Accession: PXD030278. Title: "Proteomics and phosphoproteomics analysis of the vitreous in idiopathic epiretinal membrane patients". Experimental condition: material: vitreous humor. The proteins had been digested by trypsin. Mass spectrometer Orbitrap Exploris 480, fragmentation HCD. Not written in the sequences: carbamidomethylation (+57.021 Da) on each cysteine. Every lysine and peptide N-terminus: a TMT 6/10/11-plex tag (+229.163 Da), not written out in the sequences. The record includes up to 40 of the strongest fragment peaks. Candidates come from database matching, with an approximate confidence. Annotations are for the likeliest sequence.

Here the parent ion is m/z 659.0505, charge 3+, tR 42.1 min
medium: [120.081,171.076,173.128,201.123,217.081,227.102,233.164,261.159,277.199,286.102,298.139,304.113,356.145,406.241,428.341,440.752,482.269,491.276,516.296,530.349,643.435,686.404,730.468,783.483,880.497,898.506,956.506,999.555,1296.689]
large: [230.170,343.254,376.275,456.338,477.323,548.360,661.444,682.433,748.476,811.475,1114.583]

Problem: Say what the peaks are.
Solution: 173.128 (int LS-CO) | 201.123 (int LS) | 217.081 (int ES) | 227.102 (int PE) | 230.170 (whole tag) | 286.102 (int STD-H2O) | 304.113 (int STD) | 343.254 (b1+) | 356.145 (int PEE) | 376.275 (y1+) | 428.341 (a2+) | 456.338 (b2+) | 477.323 (y2+) | 530.349 (y3-H2O+) | 548.360 (y3+) | 643.435 (y4-H2O+) | 661.444 (y4+) | 682.433 (b4+) | 730.468 (y5-H2O+) | 748.476 (y5+) | 783.483 (a5+) | 811.475 (b5+) | 880.497 (b6-H2O+) | 898.506 (b6+) | 999.555 (b7+) | 1114.583 (b8+) | 1296.689 (b10-H2O+)

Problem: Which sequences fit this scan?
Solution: LLPEESTDLSLATK (99%)

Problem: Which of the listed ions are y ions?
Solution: y1, y2, y3, y4 and y5.

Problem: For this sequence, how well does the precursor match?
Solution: Referenced to the computed m/z of 659.0503, the error is +0.3 ppm.

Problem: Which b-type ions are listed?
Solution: b1, b2, b4, b5, b6, b7 and b8.

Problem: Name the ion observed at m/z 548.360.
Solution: mz=548.360; ion=y3+; description=the last 3 residues (ATK), charge 1+